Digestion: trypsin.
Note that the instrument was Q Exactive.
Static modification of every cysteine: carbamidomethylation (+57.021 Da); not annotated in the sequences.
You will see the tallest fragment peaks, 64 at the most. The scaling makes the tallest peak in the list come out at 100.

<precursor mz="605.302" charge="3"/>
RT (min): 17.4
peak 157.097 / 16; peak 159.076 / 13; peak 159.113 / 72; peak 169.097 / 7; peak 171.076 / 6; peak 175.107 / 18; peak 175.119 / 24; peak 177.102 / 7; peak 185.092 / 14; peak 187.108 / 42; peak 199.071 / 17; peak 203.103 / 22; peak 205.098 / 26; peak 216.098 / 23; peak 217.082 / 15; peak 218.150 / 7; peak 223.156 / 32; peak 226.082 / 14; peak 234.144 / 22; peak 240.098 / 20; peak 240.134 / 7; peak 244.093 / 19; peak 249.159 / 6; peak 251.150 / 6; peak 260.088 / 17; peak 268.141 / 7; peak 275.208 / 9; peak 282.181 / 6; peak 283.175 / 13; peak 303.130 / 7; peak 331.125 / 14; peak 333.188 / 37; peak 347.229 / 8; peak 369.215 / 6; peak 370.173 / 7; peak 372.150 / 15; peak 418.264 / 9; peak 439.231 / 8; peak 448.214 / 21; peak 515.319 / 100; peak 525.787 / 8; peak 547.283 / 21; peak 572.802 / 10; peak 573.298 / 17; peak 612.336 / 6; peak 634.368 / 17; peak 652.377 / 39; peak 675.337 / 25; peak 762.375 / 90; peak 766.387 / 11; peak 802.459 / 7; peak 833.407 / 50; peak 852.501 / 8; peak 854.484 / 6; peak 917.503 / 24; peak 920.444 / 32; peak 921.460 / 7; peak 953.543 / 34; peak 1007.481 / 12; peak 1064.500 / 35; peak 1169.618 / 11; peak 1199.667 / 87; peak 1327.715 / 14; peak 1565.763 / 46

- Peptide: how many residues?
  A total of 17 residues.

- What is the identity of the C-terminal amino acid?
  The residue is lysine (K).

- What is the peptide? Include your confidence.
  TTNEQASETTVHPALSK
Assignment confidence: 99%

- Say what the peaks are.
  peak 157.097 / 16 [?]; peak 159.076 / 13 [?]; peak 159.113 / 72 [?]; peak 169.097 / 7 [?]; peak 171.076 / 6 [?]; peak 175.107 / 18 [a2]; peak 175.119 / 24 [?]; peak 177.102 / 7 [?]; peak 185.092 / 14 [b2-18]; peak 187.108 / 42 [?]; peak 199.071 / 17 [?]; peak 203.103 / 22 [b2]; peak 205.098 / 26 [?]; peak 216.098 / 23 [?]; peak 217.082 / 15 [?]; peak 218.150 / 7 [?]; peak 223.156 / 32 [?]; peak 226.082 / 14 [?]; peak 234.144 / 22 [y2]; peak 240.098 / 20 [?]; peak 240.134 / 7 [?]; peak 244.093 / 19 [?]; peak 249.159 / 6 [y5-18^2]; peak 251.150 / 6 [?]; peak 260.088 / 17 [?]; peak 268.141 / 7 [?]; peak 275.208 / 9 [?]; peak 282.181 / 6 [int PAL]; peak 283.175 / 13 [?]; peak 303.130 / 7 [?]; peak 331.125 / 14 [?]; peak 333.188 / 37 [?]; peak 347.229 / 8 [y3]; peak 369.215 / 6 [int PALS]; peak 370.173 / 7 [?]; peak 372.150 / 15 [int NEQ]; peak 418.264 / 9 [y4]; peak 439.231 / 8 [int TTVH]; peak 448.214 / 21 [?]; peak 515.319 / 100 [y5]; peak 525.787 / 8 [?]; peak 547.283 / 21 [?]; peak 572.802 / 10 [?]; peak 573.298 / 17 [?]; peak 612.336 / 6 [?]; peak 634.368 / 17 [y6-18]; peak 652.377 / 39 [y6]; peak 675.337 / 25 [?]; peak 762.375 / 90 [?]; peak 766.387 / 11 [?]; peak 802.459 / 7 [?]; peak 833.407 / 50 [?]; peak 852.501 / 8 [y8]; peak 854.484 / 6 [?]; peak 917.503 / 24 [?]; peak 920.444 / 32 [?]; peak 921.460 / 7 [?]; peak 953.543 / 34 [y9]; peak 1007.481 / 12 [?]; peak 1064.500 / 35 [?]; peak 1169.618 / 11 [y11]; peak 1199.667 / 87 [?]; peak 1327.715 / 14 [?]; peak 1565.763 / 46 [?]

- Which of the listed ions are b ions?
  b2.

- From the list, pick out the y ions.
  y2, y3, y4, y5, y6, y8, y9 and y11.

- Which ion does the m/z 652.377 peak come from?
  The peak at m/z 652.377 comes from y6, that is, the last 6 residues (HPALSK), charge 1+.